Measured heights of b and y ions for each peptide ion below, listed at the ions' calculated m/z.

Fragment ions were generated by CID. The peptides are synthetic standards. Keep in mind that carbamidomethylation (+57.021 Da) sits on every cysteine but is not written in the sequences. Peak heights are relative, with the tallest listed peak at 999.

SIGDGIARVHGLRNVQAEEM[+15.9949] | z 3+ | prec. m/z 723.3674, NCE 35
(295.10, 62) = y2
(373.17, 37) = b4
(424.14, 12) = y3
(495.18, 100) = y4
(496.73, 25) = y8++
(503.78, 50) = b10++
(532.29, 25) = b11++
(588.83, 12) = b12++
(623.23, 50) = y5
(650.31, 50) = y11++
(666.88, 62) = b13++
(699.84, 25) = y12++
(773.43, 150) = b15++
(777.89, 25) = y13++
(813.41, 125) = y14++
(837.46, 487) = b16++
(869.48, 62) = b9
(872.98, 350) = b17++
(898.47, 325) = y16++
(937.50, 824) = b18++
(955.98, 100) = y17++
(984.49, 937) = y18++
(992.45, 25) = y8
(1002.02, 999) = b19++
(1006.54, 25) = b10
(1162.55, 50) = y10

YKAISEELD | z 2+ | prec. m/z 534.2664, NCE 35
(247.13, 170) = y2
(292.17, 180) = b2
(346.68, 110) = b6++
(363.20, 40) = b3
(376.17, 110) = y3
(411.21, 50) = b7++
(467.75, 400) = b8++
(476.29, 999) = b4
(505.21, 80) = y4
(563.32, 100) = b5
(592.25, 699) = y5
(692.36, 190) = b6
(705.33, 40) = y6
(776.37, 240) = y7
(821.40, 380) = b7
(934.49, 360) = b8

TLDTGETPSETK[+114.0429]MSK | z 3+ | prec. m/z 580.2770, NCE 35
(215.14, 120) = b2
(330.17, 40) = b3
(431.21, 30) = b4
(488.24, 10) = b5
(511.25, 90) = y8++
(561.78, 120) = y9++
(607.32, 10) = y4
(617.28, 30) = b6
(626.30, 30) = y10++
(654.81, 160) = y11++
(687.82, 20) = b12++
(705.33, 200) = y12++
(708.37, 30) = y5
(718.33, 30) = b7
(753.34, 140) = b13++
(762.85, 999) = y13++
(819.39, 20) = y14++
(837.41, 10) = y6
(924.45, 10) = y7
(1021.50, 30) = y8
(1031.45, 10) = b10

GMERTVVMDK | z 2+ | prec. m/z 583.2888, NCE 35
(262.14, 260) = y2
(346.69, 20) = y6++
(393.18, 340) = y3
(424.74, 140) = y7++
(452.72, 40) = b8++
(474.21, 80) = b4
(489.26, 60) = y8++
(492.25, 160) = y4
(510.24, 40) = b9++
(554.78, 40) = y9++
(575.26, 999) = b5
(591.32, 40) = y5
(674.33, 260) = b6
(692.36, 60) = y6
(773.40, 779) = b7
(848.47, 20) = y7
(904.44, 739) = b8
(977.51, 40) = y8
(1019.46, 859) = b9

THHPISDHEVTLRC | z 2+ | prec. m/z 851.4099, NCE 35
(376.17, 294) = b3
(473.23, 21) = b4
(549.28, 147) = y4
(558.76, 32) = y9++
(577.27, 42) = b10++
(586.31, 42) = b5
(648.35, 74) = y5
(663.83, 200) = y11++
(673.34, 32) = b6
(684.34, 168) = b12++
(732.36, 999) = y12++
(762.39, 74) = b13++
(777.39, 21) = y6
(788.37, 231) = b7
(800.89, 105) = y13++
(914.45, 284) = y7
(925.43, 21) = b8
(1029.48, 53) = y8
(1054.47, 42) = b9
(1116.51, 105) = y9
(1153.54, 42) = b10
(1229.59, 42) = y10
(1326.65, 610) = y11
(1367.67, 21) = b12
(1463.71, 53) = y12

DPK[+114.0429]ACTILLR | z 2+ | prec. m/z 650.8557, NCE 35
(288.20, 60) = y2
(401.29, 100) = y3
(423.75, 10) = y7++
(455.22, 180) = b3
(514.37, 50) = y4
(526.26, 120) = b4
(544.82, 440) = y8++
(563.80, 10) = b9++
(593.34, 999) = y9++
(615.42, 110) = y5
(686.29, 40) = b5
(775.45, 210) = y6
(787.34, 20) = b6
(846.49, 310) = y7
(900.42, 50) = b7
(1013.51, 40) = b8
(1088.62, 20) = y8
(1126.59, 40) = b9

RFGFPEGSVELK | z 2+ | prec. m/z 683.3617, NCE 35
(260.20, 170) = y2
(361.20, 20) = b3
(389.24, 50) = y3
(439.71, 20) = b8++
(488.31, 30) = y4
(489.25, 30) = b9++
(508.27, 150) = b4
(553.77, 130) = b10++
(575.34, 50) = y5
(605.32, 10) = b5
(610.31, 30) = b11++
(632.36, 150) = y6
(734.36, 210) = b6
(761.40, 30) = y7
(791.38, 40) = b7
(858.46, 110) = y8
(878.42, 130) = b8
(977.48, 250) = b9
(1005.53, 20) = y9
(1062.55, 20) = y10
(1106.53, 999) = b10
(1209.61, 40) = y11
(1219.61, 420) = b11

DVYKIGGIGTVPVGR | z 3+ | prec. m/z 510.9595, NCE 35
(215.10, 150) = b2
(264.17, 20) = y5++
(331.21, 20) = y3
(343.20, 20) = y7++
(378.17, 20) = b3
(423.74, 20) = b8++
(428.26, 999) = y4
(452.25, 20) = b9++
(502.77, 20) = b10++
(527.33, 30) = y5
(552.31, 280) = b11++
(577.36, 20) = y12++
(619.34, 20) = b5
(628.38, 30) = y6
(650.37, 260) = b13++
(658.89, 350) = y13++
(685.40, 20) = y7
(733.39, 20) = b7
(846.47, 50) = b8
(903.49, 10) = b9
(1004.54, 30) = b10
(1103.61, 20) = b11